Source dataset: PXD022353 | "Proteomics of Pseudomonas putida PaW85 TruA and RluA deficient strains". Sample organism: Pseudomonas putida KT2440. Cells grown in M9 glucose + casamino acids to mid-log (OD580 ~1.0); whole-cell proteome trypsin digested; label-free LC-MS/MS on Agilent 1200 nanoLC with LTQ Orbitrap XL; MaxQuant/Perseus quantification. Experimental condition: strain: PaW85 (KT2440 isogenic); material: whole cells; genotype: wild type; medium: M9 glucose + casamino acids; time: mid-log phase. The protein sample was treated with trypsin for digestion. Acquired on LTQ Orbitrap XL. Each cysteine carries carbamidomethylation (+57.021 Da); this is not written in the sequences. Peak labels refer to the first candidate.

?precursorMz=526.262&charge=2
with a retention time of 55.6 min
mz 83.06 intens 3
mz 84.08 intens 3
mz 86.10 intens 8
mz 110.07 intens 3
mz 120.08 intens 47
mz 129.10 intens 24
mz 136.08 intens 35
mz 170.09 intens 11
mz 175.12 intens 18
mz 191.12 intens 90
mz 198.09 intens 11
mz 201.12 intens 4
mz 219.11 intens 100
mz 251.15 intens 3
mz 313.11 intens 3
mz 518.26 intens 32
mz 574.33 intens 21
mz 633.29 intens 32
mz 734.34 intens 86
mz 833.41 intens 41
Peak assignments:
175.12,y1
518.26,y5
633.29,y6
734.34,y7
833.41,y8
219.11,b2
191.12,a2
201.12,int. VT
120.08,Imm-F
Likeliest peptide: AFVTDSAANR - 99%
Monoisotopic mass: 1050.5094 Da
Intensity explained: 78%
Observed mass: 1050.509 Da
Order not fixed by the main ion series: A1-F2, S6-N9